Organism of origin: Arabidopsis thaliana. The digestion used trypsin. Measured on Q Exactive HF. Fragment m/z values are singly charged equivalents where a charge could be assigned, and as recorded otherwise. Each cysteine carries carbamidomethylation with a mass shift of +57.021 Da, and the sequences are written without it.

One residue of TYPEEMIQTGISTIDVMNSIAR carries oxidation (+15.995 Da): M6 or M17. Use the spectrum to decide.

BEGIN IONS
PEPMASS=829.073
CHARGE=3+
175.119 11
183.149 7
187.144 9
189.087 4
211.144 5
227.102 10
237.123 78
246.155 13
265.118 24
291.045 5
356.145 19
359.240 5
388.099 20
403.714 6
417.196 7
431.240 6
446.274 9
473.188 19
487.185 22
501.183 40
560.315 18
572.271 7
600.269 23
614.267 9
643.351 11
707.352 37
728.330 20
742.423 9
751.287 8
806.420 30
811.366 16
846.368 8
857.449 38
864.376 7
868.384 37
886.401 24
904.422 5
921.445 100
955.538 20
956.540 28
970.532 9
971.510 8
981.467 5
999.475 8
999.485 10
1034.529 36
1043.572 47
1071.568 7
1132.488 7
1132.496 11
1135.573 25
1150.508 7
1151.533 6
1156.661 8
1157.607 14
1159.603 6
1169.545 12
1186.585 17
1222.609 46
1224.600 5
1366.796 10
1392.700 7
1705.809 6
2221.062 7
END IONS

The site is M17, and the peptide is written TYPEEMIQTGISTIDVM[Oxidation]NSIAR. When tested against y(6) at 707.352, y(8) at 921.445 and y(11) at 1222.609, the placement at M17 holds and the placement at M6 does not.

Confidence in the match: very high
Peak identities: y(1) at 175.119 | y(2) at 246.155 | y(3) at 359.240 | y(4) at 446.274 | y(5) at 560.315 | y(6) at 707.352 | y(7) at 806.420 | y(7)++ at 403.714 | y(8) at 921.445 | y(9) at 1034.529 | y(10) at 1135.573 | y(11) at 1222.609 | y(13) at 1392.700 | y(20) at 2221.062 | b(2) at 265.118 | b(7) at 864.376 | b(10) at 1150.508 | y(6)-CH4SO at 643.351 | y(7)-CH4SO at 742.423 | y(8)-CH4SO at 857.449 | y(8)-NH3 at 904.422 | y(9)-CH4SO at 970.532 | b(7)-H2O at 846.368 | b(10)-H2O at 1132.496 | a(2) at 237.123 | ST internal at 189.087 | PE internal at 227.102 | PEE internal at 356.145 | STID internal at 417.196 | PEEM internal at 487.185 | PEEMI internal at 600.269 | PEEMIQ internal at 728.330